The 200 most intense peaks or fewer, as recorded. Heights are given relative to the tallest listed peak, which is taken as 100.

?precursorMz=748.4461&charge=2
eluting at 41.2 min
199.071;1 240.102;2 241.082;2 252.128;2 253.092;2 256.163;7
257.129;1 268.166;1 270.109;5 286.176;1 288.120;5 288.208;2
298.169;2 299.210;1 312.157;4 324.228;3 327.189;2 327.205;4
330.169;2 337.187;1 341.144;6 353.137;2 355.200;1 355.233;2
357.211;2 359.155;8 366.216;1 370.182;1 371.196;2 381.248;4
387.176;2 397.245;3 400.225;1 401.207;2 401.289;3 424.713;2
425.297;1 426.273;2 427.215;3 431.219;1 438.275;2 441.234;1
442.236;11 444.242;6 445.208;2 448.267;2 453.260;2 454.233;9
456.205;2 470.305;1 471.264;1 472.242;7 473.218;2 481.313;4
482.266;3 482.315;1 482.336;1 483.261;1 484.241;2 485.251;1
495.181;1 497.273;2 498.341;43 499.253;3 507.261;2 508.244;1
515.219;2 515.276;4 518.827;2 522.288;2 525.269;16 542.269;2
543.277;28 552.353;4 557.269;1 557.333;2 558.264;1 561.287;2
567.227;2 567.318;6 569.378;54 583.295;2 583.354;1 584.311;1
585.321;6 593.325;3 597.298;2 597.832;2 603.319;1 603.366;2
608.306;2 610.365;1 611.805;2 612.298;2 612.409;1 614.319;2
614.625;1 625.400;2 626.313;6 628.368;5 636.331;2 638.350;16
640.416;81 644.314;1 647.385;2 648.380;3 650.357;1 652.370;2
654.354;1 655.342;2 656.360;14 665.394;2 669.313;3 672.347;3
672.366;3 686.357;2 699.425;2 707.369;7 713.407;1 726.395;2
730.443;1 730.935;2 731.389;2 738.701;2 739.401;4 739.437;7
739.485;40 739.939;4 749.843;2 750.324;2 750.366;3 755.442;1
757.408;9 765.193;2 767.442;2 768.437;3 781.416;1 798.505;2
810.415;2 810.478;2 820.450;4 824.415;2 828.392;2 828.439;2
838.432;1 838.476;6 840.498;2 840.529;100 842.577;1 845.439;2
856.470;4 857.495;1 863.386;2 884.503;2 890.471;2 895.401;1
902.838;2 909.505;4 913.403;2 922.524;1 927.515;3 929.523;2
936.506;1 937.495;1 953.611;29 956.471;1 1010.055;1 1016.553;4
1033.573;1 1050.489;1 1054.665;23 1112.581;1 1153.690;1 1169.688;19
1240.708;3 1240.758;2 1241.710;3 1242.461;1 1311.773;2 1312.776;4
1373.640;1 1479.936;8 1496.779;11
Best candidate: ALAADTITVAAPILR
Assignment confidence: 0.99
Modifications: none; Formula: C67H118N18O20; Share of listed intensity explained: 65%; Bond coverage: 12 of 14; Taxon: Caulobacter vibrioides; Stretches of unproven order: A1-L2, L14-R15
Ions assigned: 256.16 -> b3 | 270.11 -> int ADT-H2O | 288.12 -> int ADT | 288.21 -> y2 | 299.21 -> a4 | 312.16 -> int DTI-H2O | 324.23 -> int PIL | 327.21 -> b4 | 330.17 -> int DTI | 359.16 -> int AADT | 371.20 -> int LAAD | 401.29 -> y3 | 442.24 -> b5 | 481.31 -> y4-NH3 | 482.32 -> y4-NH3 isotope | 498.34 -> y4 | 518.83 -> y10-H2O^2 | 525.27 -> b6-H2O | 543.28 -> b6 | 552.35 -> y5-NH3 | 569.38 -> y5 | 628.37 -> a7 | 638.35 -> b7-H2O | 640.42 -> y6 | 647.39 -> y13-H2O^2 | 656.36 -> b7 | 739.40 -> b8-H2O | 739.44 -> parent-H2O^2 | 739.49 -> y7 | 739.94 -> parent-H2O^2 isotope | 757.41 -> b8 | 838.48 -> b9-H2O | 840.53 -> y8 | 856.47 -> b9 | 909.51 -> b10-H2O | 927.52 -> b10 | 953.61 -> y9 | 1054.67 -> y10 | 1169.69 -> y11 | 1240.71 -> y12 | 1241.71 -> y12 isotope | 1311.77 -> y13

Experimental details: The biological material was derived from Caulobacter vibrioides NA1000. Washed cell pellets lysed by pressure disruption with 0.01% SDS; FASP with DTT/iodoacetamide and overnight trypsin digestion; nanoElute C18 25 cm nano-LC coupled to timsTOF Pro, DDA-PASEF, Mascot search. Sample details: strain: NA1000; material: whole cells. Digestion was done with trypsin. Instrument for these spectra: timsTOF Pro.